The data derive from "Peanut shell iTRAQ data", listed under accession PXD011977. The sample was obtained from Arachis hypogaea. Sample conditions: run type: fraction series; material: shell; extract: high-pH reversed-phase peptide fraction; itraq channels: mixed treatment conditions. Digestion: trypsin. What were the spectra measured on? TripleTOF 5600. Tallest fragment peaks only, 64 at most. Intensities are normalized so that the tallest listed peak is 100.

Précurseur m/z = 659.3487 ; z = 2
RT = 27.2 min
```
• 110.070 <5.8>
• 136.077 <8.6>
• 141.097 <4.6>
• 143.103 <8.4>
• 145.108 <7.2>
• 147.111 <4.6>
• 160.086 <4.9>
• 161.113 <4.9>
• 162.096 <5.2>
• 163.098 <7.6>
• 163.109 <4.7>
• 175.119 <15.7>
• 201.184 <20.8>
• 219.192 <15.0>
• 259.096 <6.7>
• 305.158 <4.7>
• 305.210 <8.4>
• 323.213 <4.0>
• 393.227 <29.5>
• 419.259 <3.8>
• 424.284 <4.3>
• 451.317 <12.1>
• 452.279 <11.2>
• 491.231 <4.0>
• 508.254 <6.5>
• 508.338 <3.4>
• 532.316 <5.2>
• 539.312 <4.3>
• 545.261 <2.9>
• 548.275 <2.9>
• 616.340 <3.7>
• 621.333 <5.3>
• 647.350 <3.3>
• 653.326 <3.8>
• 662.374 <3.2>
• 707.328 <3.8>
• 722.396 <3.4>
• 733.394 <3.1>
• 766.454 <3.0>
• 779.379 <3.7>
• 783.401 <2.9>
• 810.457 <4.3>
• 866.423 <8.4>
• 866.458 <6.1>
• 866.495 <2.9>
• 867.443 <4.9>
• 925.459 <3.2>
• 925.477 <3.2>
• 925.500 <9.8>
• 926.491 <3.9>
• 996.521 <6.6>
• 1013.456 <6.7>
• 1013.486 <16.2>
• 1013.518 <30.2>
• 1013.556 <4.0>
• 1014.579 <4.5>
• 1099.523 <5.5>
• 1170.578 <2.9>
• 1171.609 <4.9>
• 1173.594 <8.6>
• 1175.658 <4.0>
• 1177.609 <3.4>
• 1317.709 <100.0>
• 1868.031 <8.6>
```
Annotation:
y1: 175.119
y2-NH3: 305.158
intact tag: 305.210
y3: 393.227
a1: 424.284
b1: 452.279
y4-NH3: 491.231
y4: 508.254
b2: 539.312
y5: 621.333
y6: 722.396
b5: 810.457
y8: 866.423
b6: 925.500
b7: 996.521
prec: 1317.709
Assignment: (+304.21)-FSGTIDAFR (very high, 99%)
Modifications: an iTRAQ 8-plex tag on the N-terminus
Molecular formula: C53[13C]7H92N15[15N]O17
Calculated mass: 1316.7032 Da
Explained intensity: 43%
Bond coverage: 8 of 8
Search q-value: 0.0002
Organism: Arachis hypogaea
Observed mass: 1316.683 Da
Residues whose order the peaks leave open: none